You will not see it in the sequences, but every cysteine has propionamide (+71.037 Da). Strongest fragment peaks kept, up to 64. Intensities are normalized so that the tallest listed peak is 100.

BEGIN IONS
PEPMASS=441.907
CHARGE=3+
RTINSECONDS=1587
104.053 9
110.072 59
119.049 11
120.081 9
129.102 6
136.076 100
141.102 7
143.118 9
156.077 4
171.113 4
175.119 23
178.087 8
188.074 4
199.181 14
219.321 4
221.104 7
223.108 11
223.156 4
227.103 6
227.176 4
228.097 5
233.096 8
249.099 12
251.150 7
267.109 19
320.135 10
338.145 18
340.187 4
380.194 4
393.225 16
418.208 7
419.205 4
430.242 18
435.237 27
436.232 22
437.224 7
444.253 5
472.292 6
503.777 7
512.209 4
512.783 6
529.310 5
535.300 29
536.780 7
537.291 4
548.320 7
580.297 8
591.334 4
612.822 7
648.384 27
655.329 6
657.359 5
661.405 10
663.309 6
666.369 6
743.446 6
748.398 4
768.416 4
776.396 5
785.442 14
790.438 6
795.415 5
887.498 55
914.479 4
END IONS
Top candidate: VAEHPEILPYR (confidence 99%)
Modifications: none | Molecular formula: C61H94N16O17 | Calculated monoisotopic mass: 1322.6983 Da | Cleavages seen: 8 of 10 | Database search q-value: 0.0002 | Stretches of unproven order: P5-E6, P9-Y10
Assignments: y1 at 175.119 | y3 at 435.237 | y4 at 548.320 | y5 at 661.405 | y7 at 887.498 | y7(2+) at 444.253 | y8(2+) at 512.783 | y10(2+) at 612.822 | b2 at 171.113 | b6 at 663.309 | b7 at 776.396 | y3-NH3 at 418.208 | y8-H2O(2+) at 503.777 | b4-H2O at 419.205 | a2 at 143.118 | a7 at 748.398 | p-NH3(3+) at 436.232 | IL-CO internal at 199.181 | PE internal at 227.103 | IL internal at 227.176 | EH-H2O internal at 249.099 | EH internal at 267.109 | AEH-H2O internal at 320.135 | AEH internal at 338.145 | PEI internal at 340.187 | imm. H at 110.072 | imm. Y at 136.076

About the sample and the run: Peptides were produced with trypsin as the protease. Instrument: Q Exactive.